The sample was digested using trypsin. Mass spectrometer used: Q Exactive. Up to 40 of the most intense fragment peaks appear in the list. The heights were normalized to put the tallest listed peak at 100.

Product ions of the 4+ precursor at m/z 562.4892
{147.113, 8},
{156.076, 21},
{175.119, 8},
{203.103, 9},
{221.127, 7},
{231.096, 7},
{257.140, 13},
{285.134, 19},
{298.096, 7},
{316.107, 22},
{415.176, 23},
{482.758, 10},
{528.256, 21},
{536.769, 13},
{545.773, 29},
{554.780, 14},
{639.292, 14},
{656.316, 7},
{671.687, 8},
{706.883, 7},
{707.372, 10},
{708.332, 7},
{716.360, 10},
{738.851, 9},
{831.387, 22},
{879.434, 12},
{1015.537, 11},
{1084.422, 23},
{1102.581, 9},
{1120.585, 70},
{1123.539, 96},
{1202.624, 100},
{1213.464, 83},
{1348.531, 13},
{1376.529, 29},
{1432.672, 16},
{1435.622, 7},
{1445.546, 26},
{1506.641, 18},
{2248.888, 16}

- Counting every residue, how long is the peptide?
  18 amino acid residues.

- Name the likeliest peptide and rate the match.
  HFATSC[Carbamidomethyl]HQDEYSQQIVC[Carbamidomethyl]H (firm, 99%)

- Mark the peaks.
  y1 (156.076), a2 (257.140), b2 (285.134), y2-18 (298.096), y2 (316.107), y3 (415.176), y4 (528.256), y5-17 (639.292), y5 (656.316), b9 (1084.422), b10 (1213.464), a11 (1348.531), b11 (1376.529), b12-18 (1445.546)

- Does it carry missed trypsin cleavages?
  None were missed.

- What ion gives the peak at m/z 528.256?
  m/z 528.256 is labelled y4, which refers to the last 4 residues (IVCH), charge 1+.

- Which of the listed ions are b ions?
  b2, b9, b10 and b11.